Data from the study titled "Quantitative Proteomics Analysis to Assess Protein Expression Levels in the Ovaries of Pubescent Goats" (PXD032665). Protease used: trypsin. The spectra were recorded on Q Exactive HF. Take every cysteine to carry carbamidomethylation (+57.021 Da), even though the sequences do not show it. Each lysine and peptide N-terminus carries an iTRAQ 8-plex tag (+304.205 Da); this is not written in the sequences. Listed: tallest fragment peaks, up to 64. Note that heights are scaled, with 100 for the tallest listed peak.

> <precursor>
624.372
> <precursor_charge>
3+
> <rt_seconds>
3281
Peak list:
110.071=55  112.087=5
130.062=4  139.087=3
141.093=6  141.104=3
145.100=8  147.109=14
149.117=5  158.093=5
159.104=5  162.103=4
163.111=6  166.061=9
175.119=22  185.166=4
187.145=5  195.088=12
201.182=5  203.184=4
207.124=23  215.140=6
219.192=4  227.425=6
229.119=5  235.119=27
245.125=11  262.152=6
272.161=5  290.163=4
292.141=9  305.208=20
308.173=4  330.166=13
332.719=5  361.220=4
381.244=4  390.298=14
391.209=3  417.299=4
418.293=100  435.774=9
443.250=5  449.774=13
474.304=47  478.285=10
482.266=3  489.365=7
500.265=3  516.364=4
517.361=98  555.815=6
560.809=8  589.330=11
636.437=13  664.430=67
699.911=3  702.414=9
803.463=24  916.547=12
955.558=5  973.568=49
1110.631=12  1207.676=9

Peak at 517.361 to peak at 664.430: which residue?
Observed difference: 147.069. Matching residue: phenylalanine (F). Residue mass: 147.068.

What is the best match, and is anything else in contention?
IVFPHGITLDLVSR (very strong, 99%)

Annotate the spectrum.
110.07 -> imm(H) | 112.09 -> imm(R-NH3) | 158.09 -> y1-NH3 | 175.12 -> y1 | 187.15 -> internal IT-CO | 195.09 -> internal HG | 207.12 -> internal PH-CO | 215.14 -> internal IT | 229.12 -> internal LD | 235.12 -> internal PH | 245.13 -> y2-NH3 | 262.15 -> y2 | 272.16 -> internal GIT | 292.14 -> internal PHG | 308.17 -> internal HGI | 330.17 -> internal TLD | 361.22 -> y3 | 390.30 -> a1 | 418.29 -> b1 | 443.25 -> internal ITLD | 449.77 -> b5^2+ | 474.30 -> y4 | 478.29 -> b6^2+ | 489.37 -> a2 | 517.36 -> b2 | 555.82 -> y10^2+ | 589.33 -> y5 | 636.44 -> a3 | 664.43 -> b3 | 702.41 -> y6 | 803.46 -> y7 | 916.55 -> y8 | 955.56 -> b6 | 973.57 -> y9 | 1110.63 -> y10 | 1207.68 -> y11

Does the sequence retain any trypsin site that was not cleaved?
None were missed.

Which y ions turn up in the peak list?
y1, y2, y3, y4, y5, y6, y7, y8, y9, y10 and y11.

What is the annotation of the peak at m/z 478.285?
The peak at m/z 478.285 belongs to b6^2+, i.e. the first 6 residues (IVFPHG), charge 2+.